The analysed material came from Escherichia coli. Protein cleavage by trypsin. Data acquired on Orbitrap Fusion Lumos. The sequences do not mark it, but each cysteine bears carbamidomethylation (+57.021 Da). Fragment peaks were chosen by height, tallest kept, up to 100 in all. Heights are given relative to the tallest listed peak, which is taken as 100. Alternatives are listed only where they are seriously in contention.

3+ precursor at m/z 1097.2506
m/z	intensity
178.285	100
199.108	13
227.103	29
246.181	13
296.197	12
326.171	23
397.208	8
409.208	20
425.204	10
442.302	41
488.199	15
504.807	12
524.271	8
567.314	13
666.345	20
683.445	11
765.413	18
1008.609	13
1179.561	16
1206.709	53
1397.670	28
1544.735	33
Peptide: SGDEVILEAQHFAFPEVTLPTPEVAAVPVVK
Confidence in the match: highly likely, 90%
Alternatives: none close
Modified residues: none; Protein: Anaerobic nitric oxide reductase transcription regulator NorR (norR, P37013); Protein positions: 423-453; Protein's organism: Escherichia coli
Assigned peaks:
ion	m/z
internal PT	199.108
internal PE	227.103
y2	246.181
internal VPV	296.197
internal PEV	326.171
internal PEVA	397.208
internal PTPE	425.204
y4	442.302
b5	488.199
y10^2	504.807
internal PTPEV	524.271
internal PEVAAV	567.314
y7	683.445
y10	1008.609
b11	1179.561
y12	1206.709
b13	1397.670
b14	1544.735